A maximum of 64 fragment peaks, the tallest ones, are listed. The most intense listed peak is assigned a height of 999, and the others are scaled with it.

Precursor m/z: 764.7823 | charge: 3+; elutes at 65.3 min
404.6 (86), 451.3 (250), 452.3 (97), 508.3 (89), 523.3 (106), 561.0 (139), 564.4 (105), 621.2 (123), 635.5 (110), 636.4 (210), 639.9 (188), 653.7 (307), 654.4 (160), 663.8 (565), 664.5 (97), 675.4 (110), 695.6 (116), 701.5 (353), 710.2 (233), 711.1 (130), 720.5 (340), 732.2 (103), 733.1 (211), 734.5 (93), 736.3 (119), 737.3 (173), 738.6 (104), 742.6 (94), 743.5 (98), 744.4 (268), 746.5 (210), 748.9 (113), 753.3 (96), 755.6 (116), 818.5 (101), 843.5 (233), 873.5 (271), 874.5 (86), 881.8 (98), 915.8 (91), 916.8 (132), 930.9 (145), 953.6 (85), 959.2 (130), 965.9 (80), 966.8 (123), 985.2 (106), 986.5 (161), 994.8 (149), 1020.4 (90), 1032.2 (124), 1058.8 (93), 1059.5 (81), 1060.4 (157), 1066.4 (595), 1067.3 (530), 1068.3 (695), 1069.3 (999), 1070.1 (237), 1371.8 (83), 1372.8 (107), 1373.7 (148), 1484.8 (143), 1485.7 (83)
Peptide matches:
* (+304.21)-AK(+304.21)PTNWIEGTQAVLR: 99%
Modifications: a TMTpro tag on the N-terminus and a TMTpro tag on K2
Molecular formula: C91[13C]14H172N24[15N]4O28
Monoisotopic mass: 2291.3247 Da
Cleavages seen: 8 of 14
Protein match: Nectin-1 (NECTIN1, Q15223)
Species: Homo sapiens
Precursor neutral mass: 2291.325 Da
Termini: one end was not made by the enzyme
Peak assignments: [(744.4, "y_7"), (873.5, "y_8"), (986.5, "y_9"), (1484.8, "y_13"), (959.2, "y_14++"), (639.9, "y_14+++"), (561.0, "b_5++"), (653.7, "b_6++"), (953.6, "b_12++"), (1059.5, "b_14++"), (701.5, "b_7-H2O++"), (874.5, "y_8 13C"), (1485.7, "y_13 13C")]

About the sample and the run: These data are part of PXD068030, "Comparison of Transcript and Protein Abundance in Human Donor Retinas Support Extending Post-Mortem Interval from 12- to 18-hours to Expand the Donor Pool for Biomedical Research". The sample material stems from Homo sapiens. Experimental condition: material: retina (macular punch inferior to fovea); mixed in multiplex: post-mortem interval 12 h and 18 h, 7 donors; fraction: high pH fraction 32% acetonitrile. Protein digestion was performed with trypsin. These are CID spectra acquired on Orbitrap Eclipse. Fragment masses are of low resolution, good to about 0.5 m/z.